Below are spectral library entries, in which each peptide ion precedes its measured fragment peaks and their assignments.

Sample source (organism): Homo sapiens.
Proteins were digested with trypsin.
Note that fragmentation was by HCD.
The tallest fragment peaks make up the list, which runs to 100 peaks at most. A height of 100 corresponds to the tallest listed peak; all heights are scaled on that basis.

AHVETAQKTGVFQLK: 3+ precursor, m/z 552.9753
110.072	7	imm H
120.081	5	imm F
129.103	40	y1-H2O+
130.087	5	y1-NH3+
136.087	5	?
147.113	11	y1+
148.087	1	?
164.082	3	?
166.062	7	?
181.109	12	a2+
192.077	24	?
200.103	1	int AQ
201.124	4	int VE-CO
209.104	100	b2+
222.125	1	?
229.119	5	int VE
237.136	3	int HV
239.151	3	?
240.135	13	int TGV-H2O
258.146	2	int TGV
260.198	10	y2+
262.140	1	?
276.135	6	int FQ
290.163	3	b3-H2O+
301.152	2	int TAQ
308.173	29	b3+
312.155	1	int VET-H2O
330.167	2	int VET
370.246	3	y3-H2O+
371.231	3	y3-NH3+
380.157	3	?
383.192	1	?
386.240	2	int KTGV
388.257	3	y3+
394.172	2	?
401.205	2	int VETA
437.217	7	b4+
454.976	5	?
460.784	3	y8++
462.255	2	?
464.968	4	?
479.975	4	?
520.255	4	b5-H2O+
529.300	4	y14+++
535.326	16	y4+
538.266	5	b5+
541.629	2	?
544.297	1	?
545.304	1	?
546.975	4	parent-H2O+++
547.638	2	?
581.305	2	a6+
591.291	11	b6-H2O+
609.300	17	b6+
610.861	4	y11++
611.361	6	y11++ iso1
626.330	5	b12-H2O++
634.394	5	y5+
661.369	1	?
666.363	3	?
675.379	8	y12++
691.417	30	y6+
708.366	6	?
715.905	3	y13-H2O++
716.406	4	y13-H2O++ iso1
719.348	3	b7-H2O+
722.385	1	?
724.910	25	y13++
737.360	20	b7+
758.409	3	?
774.450	6	y7-H2O+
792.464	42	y7+
865.456	5	b8+
875.371	2	?
920.558	10	y8+
1048.620	2	y9+
Reliability: 99%